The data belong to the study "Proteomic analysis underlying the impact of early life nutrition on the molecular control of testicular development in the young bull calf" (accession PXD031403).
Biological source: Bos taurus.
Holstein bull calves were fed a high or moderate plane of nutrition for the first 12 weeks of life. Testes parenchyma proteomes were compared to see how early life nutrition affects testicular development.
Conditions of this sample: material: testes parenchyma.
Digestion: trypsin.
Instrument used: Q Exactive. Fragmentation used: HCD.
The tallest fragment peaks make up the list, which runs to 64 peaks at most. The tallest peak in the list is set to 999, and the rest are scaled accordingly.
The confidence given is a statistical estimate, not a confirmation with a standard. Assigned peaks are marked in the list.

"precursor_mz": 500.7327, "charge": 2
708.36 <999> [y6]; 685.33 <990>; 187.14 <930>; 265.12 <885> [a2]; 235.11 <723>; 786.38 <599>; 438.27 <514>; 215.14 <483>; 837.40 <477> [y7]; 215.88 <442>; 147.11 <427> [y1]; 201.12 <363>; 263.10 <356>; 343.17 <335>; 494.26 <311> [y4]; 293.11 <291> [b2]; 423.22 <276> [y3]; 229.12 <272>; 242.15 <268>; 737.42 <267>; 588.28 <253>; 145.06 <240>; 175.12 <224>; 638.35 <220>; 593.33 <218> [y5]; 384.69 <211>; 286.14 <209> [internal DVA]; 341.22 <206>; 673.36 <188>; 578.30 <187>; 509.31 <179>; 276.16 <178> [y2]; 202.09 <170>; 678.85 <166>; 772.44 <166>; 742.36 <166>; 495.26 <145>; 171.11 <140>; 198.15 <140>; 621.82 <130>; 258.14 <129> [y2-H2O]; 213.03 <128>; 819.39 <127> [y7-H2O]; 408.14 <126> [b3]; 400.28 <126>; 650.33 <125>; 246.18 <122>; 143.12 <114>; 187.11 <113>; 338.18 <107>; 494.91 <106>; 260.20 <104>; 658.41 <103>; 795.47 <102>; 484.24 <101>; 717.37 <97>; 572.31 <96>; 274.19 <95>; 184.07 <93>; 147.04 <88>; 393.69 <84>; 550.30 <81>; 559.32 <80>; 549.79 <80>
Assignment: YEDVAFEK (very strong)
Modifications: none
Chemical formula: C46H65N9O16
Cleavages seen: 7 of 7
Neutral mass: 999.451 Da